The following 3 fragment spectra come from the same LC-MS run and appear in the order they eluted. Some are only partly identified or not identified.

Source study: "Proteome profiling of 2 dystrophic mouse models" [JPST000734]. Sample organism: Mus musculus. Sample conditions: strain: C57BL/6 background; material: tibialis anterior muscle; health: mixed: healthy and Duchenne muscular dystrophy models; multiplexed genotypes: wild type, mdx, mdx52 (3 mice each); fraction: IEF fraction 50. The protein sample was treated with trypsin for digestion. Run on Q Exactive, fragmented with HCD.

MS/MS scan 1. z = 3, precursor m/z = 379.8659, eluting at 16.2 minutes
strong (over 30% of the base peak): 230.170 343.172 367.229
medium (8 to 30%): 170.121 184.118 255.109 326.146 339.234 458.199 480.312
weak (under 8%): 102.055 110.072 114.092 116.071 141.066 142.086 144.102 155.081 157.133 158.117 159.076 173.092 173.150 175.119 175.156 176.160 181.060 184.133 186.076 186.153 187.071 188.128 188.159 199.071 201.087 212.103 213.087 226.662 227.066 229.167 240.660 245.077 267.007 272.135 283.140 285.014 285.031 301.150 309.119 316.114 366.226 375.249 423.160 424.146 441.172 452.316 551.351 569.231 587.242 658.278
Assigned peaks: 175.119 y1 +R, 272.135 y2 +D(-18.01), 343.172 y3 +A, 458.199 y4 +D, 587.242 y5 +E, 658.278 y6 +A, 367.229 b1 +(+229.16)-H, 184.118 b1 2+, 480.312 b2 +I, 240.660 b2 2+, 551.351 b3 +A, 255.109 y2-NH3, 326.146 y3-NH3, 441.172 y4-NH3, 569.231 y5-H2O, 339.234 a1, 452.316 a2, 159.076 internal DA-CO, 173.092 internal AE-CO, 187.071 internal DA, 201.087 internal AE, 227.066 internal ED-H2O, 245.077 internal ED, 316.114 internal AED, 102.055 imm(E), 110.072 imm(H), 230.170 whole tag
ID: (+229.16)-HIAEDAD(-18.01)R - 0.90
Theoretical neutral mass: 1136.5777 Da; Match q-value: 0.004; Order not shown by the fragments: none

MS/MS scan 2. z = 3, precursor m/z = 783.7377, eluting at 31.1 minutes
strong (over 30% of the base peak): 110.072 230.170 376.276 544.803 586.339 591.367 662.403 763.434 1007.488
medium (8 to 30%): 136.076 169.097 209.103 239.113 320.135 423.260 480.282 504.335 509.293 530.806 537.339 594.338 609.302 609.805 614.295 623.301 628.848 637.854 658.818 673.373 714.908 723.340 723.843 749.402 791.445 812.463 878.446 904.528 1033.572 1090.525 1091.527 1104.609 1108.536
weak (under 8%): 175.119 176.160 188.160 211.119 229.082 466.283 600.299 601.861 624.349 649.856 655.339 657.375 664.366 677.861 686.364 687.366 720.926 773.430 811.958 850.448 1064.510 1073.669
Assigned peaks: 376.276 y1 +K(+229.16), 504.335 y2 +Q, 591.367 y3 +S, 662.403 y4 +A, 791.445 y5 +E, 904.528 y6 +L, 1033.572 y7 +E, 1104.609 y8 +A, 586.339 b2 +(+229.16)-QK(+100.02), 749.402 b3 +Y, 878.446 b4 +E, 1007.488 b5 +E, 1108.536 b6 +T, 623.301 b7 2+ +H, 658.818 b8 2+ +A, 723.340 b9 2+ +E, 773.430 y5-H2O, 1090.525 b6-H2O, 614.295 b7-H2O 2+, 850.448 a4, 209.103 internal HA, 211.119 internal TH-CO, 239.113 internal TH, 110.072 imm(H), 136.076 imm(Y), 230.170 whole tag, 723.843 b9 2+ 13C, 1091.527 b6-H2O 13C
ID: (+229.16)-QK(+100.02)YEETHAELEASQK(+229.16) - 0.90
Theoretical neutral mass: 2348.1902 Da; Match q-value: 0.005; Order not shown by the fragments: Q1-K2

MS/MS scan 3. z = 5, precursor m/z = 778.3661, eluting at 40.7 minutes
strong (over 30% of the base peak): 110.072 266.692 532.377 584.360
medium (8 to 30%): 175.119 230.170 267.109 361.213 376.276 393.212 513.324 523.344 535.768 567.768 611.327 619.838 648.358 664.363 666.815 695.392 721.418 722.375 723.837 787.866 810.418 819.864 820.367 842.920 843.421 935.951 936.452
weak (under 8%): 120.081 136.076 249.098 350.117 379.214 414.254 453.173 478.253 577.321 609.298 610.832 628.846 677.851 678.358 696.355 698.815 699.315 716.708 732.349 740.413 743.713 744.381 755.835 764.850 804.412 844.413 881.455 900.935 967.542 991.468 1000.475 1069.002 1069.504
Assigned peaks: 175.119 y1 +R, 532.377 y2 +K(+229.16), 266.692 y2 2+, 619.838 y9 2+, 842.920 y13 2+, 935.951 y15 2+ +AD, 1000.475 y16 2+ +E, 1069.002 y17 2+ +H, 478.253 b2 +(+229.16)-M(+15.99)T, 577.321 b3 +V, 648.358 b4 +A, 393.212 b5 2+ +H, 567.768 b7 2+ +MW(+31.99), 698.815 b9 2+ +FD, 755.835 b10 2+ +N, 819.864 b11 2+ +Q, 610.832 y9-H2O 2+, 611.327 y9-NH3 2+, 414.254 b2-CH4SO, 513.324 b3-CH4SO, 584.360 b4-CH4SO, 721.418 b5-CH4SO, 249.098 internal HE-H2O, 267.109 internal HE, 350.117 internal MW(+31.99), 453.173 internal HEAD, 110.072 imm(H), 120.081 imm(F), 230.170 whole tag, 699.315 b9 2+ 13C, 820.367 b11 2+ 13C, 843.421 y13 2+ 13C, 936.452 y15 2+ 13C, 1069.504 y17 2+ 13C
ID: (+229.16)-M(+15.99)TVAHMW(+31.99)FDNQIHEADTTEDQSGATFDK(+229.16)R - 0.45 / (+229.16)-M(+15.99)TVAHM(+31.99)WFDNQIHEADTTEDQSGATFDK(+229.16)R - 0.45
The peaks do not settle the modification site.